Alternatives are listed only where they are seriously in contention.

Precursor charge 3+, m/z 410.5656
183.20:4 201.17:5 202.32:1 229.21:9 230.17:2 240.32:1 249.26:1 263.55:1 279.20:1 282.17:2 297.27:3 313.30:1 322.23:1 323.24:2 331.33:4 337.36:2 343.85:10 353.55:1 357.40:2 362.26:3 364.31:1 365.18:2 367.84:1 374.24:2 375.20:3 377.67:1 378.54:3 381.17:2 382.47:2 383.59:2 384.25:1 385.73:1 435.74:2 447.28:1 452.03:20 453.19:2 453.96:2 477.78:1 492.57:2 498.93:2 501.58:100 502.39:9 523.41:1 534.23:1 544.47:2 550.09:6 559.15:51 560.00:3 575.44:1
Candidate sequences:
1. LDVTDILERR - secure, 99%
Modifications: none
Bonds covered: 5 of 9
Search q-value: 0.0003
Protein match: Small ribosomal subunit protein uS4 (rps4, A0A558G966)
Protein positions: 97-106
Organism: Haloferax volcanii
Observed mass: 1228.675 Da
Peak annotations:
501.58,y8^2
559.15,y9^2
452.03,y7^2
343.85,y5^2
229.21,b2
201.17,a2
331.33,y2
544.47,b5

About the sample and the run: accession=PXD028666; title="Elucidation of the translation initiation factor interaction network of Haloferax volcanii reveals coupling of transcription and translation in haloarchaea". organism=Haloferax volcanii. Conditions of this sample: material: cytoplasmic extract, nickel affinity eluate; extract: His6-tag co-affinity isolation, tryptic digest. Protein digestion was performed with trypsin. Note that the data were acquired on LTQ Orbitrap Velos with CID fragmentation. Fragment masses are of low resolution, good to about 0.5 m/z.